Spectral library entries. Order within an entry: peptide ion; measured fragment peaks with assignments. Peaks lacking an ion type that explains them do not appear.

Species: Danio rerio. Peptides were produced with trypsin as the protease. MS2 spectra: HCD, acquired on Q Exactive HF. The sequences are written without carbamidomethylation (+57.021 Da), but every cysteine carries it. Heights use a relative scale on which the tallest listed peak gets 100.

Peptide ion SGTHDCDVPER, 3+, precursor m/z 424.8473
110.072 35 imm H
175.119 37 y1
201.111 23 y3++
304.163 9 y2
365.158 6 b4-H2O
383.167 5 b4
384.189 9 y3-NH3
387.132 9 b7++
401.215 100 y3
498.192 6 b5
500.288 8 y4
528.152 8 internal HDCD
755.242 5 b7-H2O
773.254 43 b7
Match probability: 99%

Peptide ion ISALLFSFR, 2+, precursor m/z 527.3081
120.081 28 imm F
157.134 10 internal AL-CO
173.129 38 a2
175.119 17 y1
183.113 55 b2-H2O
185.129 7 internal AL
199.181 15 internal LL-CO
201.123 34 b2
227.176 19 internal LL
254.150 50 b3-H2O
272.160 33 b3
298.212 7 internal ALL
305.162 8 y2-NH3
357.251 10 a4
385.241 13 b4
409.220 18 y3
556.289 63 y4
669.373 90 y5
782.461 51 y6
853.490 81 y7
940.528 100 y8
Match probability: 99%